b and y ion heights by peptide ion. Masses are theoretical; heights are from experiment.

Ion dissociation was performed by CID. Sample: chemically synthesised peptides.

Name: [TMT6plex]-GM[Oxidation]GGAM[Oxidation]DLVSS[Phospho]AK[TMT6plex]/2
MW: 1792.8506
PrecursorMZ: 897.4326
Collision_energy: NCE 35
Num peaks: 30
287.192 60 b1
376.276 629 y1
434.227 80 b2
447.313 999 y2
457.251 10 y6²⁺
491.249 90 b3
514.765 20 y7²⁺
548.270 40 b4
588.283 110 y8²⁺
614.311 160 y3
619.307 150 b5
623.801 60 y9²⁺
652.312 50 y10²⁺
680.823 50 y11²⁺
701.343 420 y4
754.340 50 y12²⁺
766.343 210 b6
800.412 430 y5
881.369 949 b7
913.496 669 y6
994.453 240 b8
1028.523 80 y7
1093.522 589 b9
1175.558 80 y8
1180.554 160 b10
1246.595 40 y9
1303.617 100 y10
1360.638 100 y11
1418.589 80 b12
1507.673 30 y12

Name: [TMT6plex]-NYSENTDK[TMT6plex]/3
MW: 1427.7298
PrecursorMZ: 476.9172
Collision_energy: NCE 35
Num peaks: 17
188.642 22 y1²⁺
246.155 22 y2²⁺
296.679 79 y3²⁺
344.213 56 b1
353.700 640 y4²⁺
376.276 595 y1
418.222 225 y5²⁺
461.738 618 y6²⁺
491.303 909 y2
507.276 999 b2
543.269 22 y7²⁺
592.350 595 y3
594.308 348 b3
706.393 786 y4
723.351 707 b4
835.436 56 y5
837.394 22 b5

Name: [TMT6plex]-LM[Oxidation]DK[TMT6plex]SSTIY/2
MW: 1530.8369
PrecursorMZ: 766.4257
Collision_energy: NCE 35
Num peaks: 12
343.254 140 b1
481.791 80 b4²⁺
490.290 40 b2
525.307 30 b5²⁺
568.823 100 b6²⁺
605.317 729 b3
619.347 340 b7²⁺
675.889 629 b8²⁺
927.535 999 y6
962.575 10 b4
1042.562 80 y7
1189.597 70 y8

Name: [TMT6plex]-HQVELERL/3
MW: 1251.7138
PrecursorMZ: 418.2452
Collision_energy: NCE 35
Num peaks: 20
132.102 10 y1
184.118 60 b1²⁺
248.147 829 b2²⁺
265.668 40 y4²⁺
288.203 150 y2
297.682 679 b3²⁺
330.190 20 y5²⁺
362.203 709 b4²⁺
367.229 619 b1
379.724 150 y6²⁺
443.753 40 y7²⁺
483.266 50 b6²⁺
495.288 400 b2
530.330 599 y4
561.317 30 b7²⁺
594.356 60 b3
659.372 999 y5
723.399 30 b4
758.441 160 y6
886.499 10 y7

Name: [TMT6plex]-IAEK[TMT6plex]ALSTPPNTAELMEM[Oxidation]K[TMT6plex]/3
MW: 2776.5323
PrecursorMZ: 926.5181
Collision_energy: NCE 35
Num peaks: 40
343.254 69 b1
376.276 138 y1
414.291 34 b2
450.800 69 b4²⁺
486.318 138 b5²⁺
523.311 69 y2
543.334 448 b3
586.376 344 b7²⁺
636.900 655 b8²⁺
652.354 138 y3
685.426 69 b9²⁺
704.854 69 y10²⁺
753.381 999 y11²⁺
783.394 172 y4
790.974 103 b11²⁺
803.905 34 y12²⁺
841.498 207 b12²⁺
847.421 69 y13²⁺
877.017 276 b13²⁺
896.478 207 y5
900.592 172 b4
903.963 34 y14²⁺
941.538 344 b14²⁺
971.629 103 b5
998.080 379 b15²⁺
1025.521 103 y6
1063.600 138 b16²⁺
1084.713 138 b6
1096.558 103 y7
1118.110 34 y16²⁺
1128.121 172 b17²⁺
1171.745 172 b7
1197.606 34 y8
1201.639 69 b18²⁺
1218.150 69 y18²⁺
1272.793 482 b8
1311.649 207 y9
1408.701 103 y10
1505.754 241 y11
1693.834 34 y13

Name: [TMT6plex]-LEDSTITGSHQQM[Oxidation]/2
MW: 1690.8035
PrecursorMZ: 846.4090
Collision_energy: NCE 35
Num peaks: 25
422.170 30 y3
472.297 61 b2
559.229 121 y4
587.324 424 b3
610.764 30 y11²⁺
635.827 121 b10²⁺
646.261 61 y5
674.356 61 b4
675.286 30 y12²⁺
699.857 696 b11²⁺
703.283 151 y6
763.886 999 b12²⁺
775.404 242 b5
804.331 394 y7
888.488 212 b6
917.415 91 y8
989.535 182 b7
1018.462 61 y9
1046.557 182 b8
1105.494 303 y10
1133.589 242 b9
1220.521 91 y11
1270.648 212 b10
1349.564 61 y12
1398.706 91 b11

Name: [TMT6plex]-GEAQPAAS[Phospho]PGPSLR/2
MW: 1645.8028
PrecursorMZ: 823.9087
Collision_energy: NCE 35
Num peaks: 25
288.203 10 y2
375.235 20 y3
397.184 10 y7²⁺
416.234 60 b2
432.702 10 y8²⁺
468.221 20 y9²⁺
472.288 70 y4
487.271 70 b3
516.747 20 y10²⁺
529.309 20 y5
615.330 310 b4
616.295 70 y12²⁺
626.362 999 y6
712.383 40 b5
783.420 260 b6
793.360 310 y7
854.457 80 b7
864.398 30 y8
935.435 50 y9
1032.487 130 y10
1118.508 10 b9
1175.530 80 b10
1231.583 40 y12
1272.582 30 b11
1472.698 50 b13

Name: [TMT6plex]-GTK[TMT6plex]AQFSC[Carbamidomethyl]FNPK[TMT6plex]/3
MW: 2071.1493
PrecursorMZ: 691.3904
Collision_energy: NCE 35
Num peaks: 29
373.252 30 b3²⁺
376.276 200 y1
408.771 50 b4²⁺
472.800 260 b5²⁺
473.328 749 y2
546.334 260 b6²⁺
587.371 140 y3
589.850 180 b7²⁺
664.337 10 y9²⁺
669.866 470 b8²⁺
734.440 160 y4
743.400 290 b9²⁺
745.497 20 b3
800.421 999 b10²⁺
816.534 30 b4
842.966 20 y10²⁺
848.948 30 b11²⁺
893.490 30 y11²⁺
894.471 80 y5
944.593 40 b5
981.503 150 y6
1091.661 30 b6
1128.571 50 y7
1178.693 10 b7
1256.630 10 y8
1327.667 10 y9
1338.724 10 b8
1485.792 20 b9
1599.835 40 b10